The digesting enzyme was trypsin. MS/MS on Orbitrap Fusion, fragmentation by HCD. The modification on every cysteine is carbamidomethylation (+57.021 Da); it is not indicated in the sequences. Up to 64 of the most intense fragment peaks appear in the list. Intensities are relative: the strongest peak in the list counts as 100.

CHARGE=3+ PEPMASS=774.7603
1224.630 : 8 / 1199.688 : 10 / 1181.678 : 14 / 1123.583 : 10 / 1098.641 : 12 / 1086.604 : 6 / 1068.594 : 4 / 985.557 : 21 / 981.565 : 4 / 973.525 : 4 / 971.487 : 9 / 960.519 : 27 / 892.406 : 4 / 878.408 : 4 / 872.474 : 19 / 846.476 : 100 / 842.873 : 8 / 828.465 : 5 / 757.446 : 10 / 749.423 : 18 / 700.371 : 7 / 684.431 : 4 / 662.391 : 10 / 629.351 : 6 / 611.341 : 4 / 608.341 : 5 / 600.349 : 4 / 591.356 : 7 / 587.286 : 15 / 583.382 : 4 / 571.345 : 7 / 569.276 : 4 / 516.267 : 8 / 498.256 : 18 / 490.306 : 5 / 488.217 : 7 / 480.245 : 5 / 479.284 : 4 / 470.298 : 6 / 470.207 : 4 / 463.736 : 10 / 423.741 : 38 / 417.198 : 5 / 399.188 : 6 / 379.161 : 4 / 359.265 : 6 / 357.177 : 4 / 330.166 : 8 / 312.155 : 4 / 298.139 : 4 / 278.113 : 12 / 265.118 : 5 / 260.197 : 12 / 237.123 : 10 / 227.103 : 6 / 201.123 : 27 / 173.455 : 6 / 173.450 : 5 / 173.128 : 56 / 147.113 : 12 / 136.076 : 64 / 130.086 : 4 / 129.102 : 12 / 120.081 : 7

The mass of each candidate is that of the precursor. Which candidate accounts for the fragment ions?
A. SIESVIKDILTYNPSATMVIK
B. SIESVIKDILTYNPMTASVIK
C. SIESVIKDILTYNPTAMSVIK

The answer is A. Number of matched b and y ions: 23 for A, 20 for B and 20 for C.

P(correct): 99%
Interpreted peaks:
ion	m/z
y1-H2O	129.102
y1-NH3	130.086
immonium Y	136.076
y1	147.113
a2	173.128
b2	201.123
internal TY-CO	237.123
y2	260.197
internal TY	265.118
internal YN	278.113
b3-H2O	312.155
b3	330.166
internal PSAT	357.177
y3	359.265
internal TYN	379.161
b4-H2O	399.188
b4	417.198
y8²⁺	423.741
internal IKDI	470.298
internal PSATM	488.217
y4	490.306
b5-H2O	498.256
b5	516.267
internal PSATMV	587.286
y5	591.356
b11²⁺	600.349
b6-H2O	611.341
b6	629.351
y6	662.391
y7	749.423
b7	757.446
y8-H2O	828.465
y8	846.476
b8	872.474
y9	960.519
b9	985.557
b10	1098.641
y10	1123.583
b11-H2O	1181.678
b11	1199.688
y11	1224.630